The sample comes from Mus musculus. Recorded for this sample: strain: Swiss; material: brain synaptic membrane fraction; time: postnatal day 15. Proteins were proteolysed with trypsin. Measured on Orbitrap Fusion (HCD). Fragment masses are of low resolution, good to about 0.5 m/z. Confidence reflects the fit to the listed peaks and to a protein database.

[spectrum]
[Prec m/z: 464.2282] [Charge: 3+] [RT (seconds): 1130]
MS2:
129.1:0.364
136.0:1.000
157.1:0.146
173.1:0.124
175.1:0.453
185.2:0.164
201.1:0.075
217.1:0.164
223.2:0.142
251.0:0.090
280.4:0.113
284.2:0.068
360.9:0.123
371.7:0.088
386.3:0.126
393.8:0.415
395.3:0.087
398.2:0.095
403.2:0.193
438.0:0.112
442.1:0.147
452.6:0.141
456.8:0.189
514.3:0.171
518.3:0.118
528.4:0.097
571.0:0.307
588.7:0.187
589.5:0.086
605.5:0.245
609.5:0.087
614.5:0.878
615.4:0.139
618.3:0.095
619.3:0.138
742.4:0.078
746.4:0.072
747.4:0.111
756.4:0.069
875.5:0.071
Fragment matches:
* 175.1 = y(1)
* 403.2 = y(3)
* 518.3 = y(4)
* 619.3 = y(5)
* 756.4 = y(6)
* 456.8 = y(7)²⁺
* 514.3 = y(8)²⁺
* 571.0 = y(9)²⁺
* 614.5 = y(10)²⁺
* 251.0 = b(2)
* 157.1 = y(1)-H2O
* 605.5 = y(10)-H2O²⁺
* 223.2 = a(2)
* 136.0 = imm Y
Assignment: YSIDRHTDLDR
ID confidence: 0.99
Modified residues: none
Molecular formula: C58H91N19O21
Calculated mass: 1389.6637 Da
Mass error: -0.7 ppm
Intensity explained: 55%
Backbone bonds with an ion: 9 of 10
Species: Mus musculus